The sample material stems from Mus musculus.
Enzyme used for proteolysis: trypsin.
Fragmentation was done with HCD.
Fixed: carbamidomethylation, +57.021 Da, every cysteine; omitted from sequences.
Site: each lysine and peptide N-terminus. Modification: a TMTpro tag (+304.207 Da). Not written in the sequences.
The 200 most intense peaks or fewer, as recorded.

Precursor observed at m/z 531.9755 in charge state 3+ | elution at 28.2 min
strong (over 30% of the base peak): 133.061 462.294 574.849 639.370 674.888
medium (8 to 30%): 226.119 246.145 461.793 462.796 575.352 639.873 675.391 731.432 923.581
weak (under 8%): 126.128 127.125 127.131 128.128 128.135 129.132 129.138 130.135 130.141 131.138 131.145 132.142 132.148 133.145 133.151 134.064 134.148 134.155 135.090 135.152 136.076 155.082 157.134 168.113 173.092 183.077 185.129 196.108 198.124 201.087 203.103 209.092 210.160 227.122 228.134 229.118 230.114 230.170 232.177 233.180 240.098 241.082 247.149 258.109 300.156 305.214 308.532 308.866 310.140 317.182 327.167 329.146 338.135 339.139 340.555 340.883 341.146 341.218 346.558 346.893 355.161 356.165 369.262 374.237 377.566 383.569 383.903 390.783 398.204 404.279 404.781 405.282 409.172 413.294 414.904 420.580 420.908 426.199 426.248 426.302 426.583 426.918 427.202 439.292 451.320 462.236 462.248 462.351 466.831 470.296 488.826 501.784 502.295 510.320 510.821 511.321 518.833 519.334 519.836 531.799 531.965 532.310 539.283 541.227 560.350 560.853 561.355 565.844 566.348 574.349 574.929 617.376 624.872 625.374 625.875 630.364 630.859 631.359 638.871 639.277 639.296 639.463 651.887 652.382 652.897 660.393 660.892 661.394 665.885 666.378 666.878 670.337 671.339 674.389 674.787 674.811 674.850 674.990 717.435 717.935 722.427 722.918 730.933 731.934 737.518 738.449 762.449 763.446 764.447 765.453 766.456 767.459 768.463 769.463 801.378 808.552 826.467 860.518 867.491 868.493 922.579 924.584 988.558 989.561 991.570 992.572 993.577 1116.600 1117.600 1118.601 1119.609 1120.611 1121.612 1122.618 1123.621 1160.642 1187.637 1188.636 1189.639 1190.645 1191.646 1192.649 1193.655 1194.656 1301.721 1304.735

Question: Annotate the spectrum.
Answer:
mz,ion
126.13,tag reporter
127.13,tag reporter
127.13,tag reporter
128.13,tag reporter
128.14,tag reporter
129.13,tag reporter
129.14,tag reporter
130.14,tag reporter
130.14,tag reporter
131.14,tag reporter
131.15,tag reporter
132.14,tag reporter
132.15,tag reporter
133.15,tag reporter
133.15,tag reporter
134.15,tag reporter
134.16,tag reporter
135.15,tag reporter
157.13,int(AI-CO)
173.09,int(EA-CO)
183.08,int(EA-H2O)
185.13,int(AI)
198.12,int(PQ-CO)
201.09,int(EA)
226.12,int(PQ)
227.12,int(PQ) isotope
228.13,y2-H2O
229.12,y2-NH3
230.11,int(QE-CO)
240.10,int(QE-H2O)
246.15,y2
247.15,y2 isotope
258.11,int(QE)
300.16,y3-NH3
305.21,intact tag
317.18,y3
329.15,int(QEA)
341.15,int(DPQ)
355.16,int(PQE)
356.17,int(PQE) isotope
369.26,b1^2+
404.78,b2^2+
405.28,b2^2+ isotope
426.20,int(PQEA)
462.29,b3^2+
462.80,b3^2+ isotope
510.82,b4^2+
511.32,b4^2+ isotope
539.28,int(PQEAI)
565.84,b5-H2O^2+
566.35,b5-H2O^2+ isotope
574.85,b5^2+
575.35,b5^2+ isotope
630.36,b6-H2O^2+
630.86,b6-NH3^2+
631.36,b6-NH3^2+ isotope
639.37,b6^2+
639.87,b6^2+ isotope
665.89,b7-H2O^2+
666.38,b7-NH3^2+
666.88,b7-NH3^2+ isotope
674.89,b7^2+
675.39,b7^2+ isotope
722.43,b8-H2O^2+
722.92,b8-NH3^2+
731.43,b8^2+
731.93,b8^2+ isotope
737.52,b1
808.55,b2
923.58,b3
924.58,b3 isotope

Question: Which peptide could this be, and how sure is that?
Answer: KADPQEAIN
Estimated confidence: firm, 99%
Other candidates: none close

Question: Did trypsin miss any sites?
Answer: Cleavage was missed after K1, for a total of 1.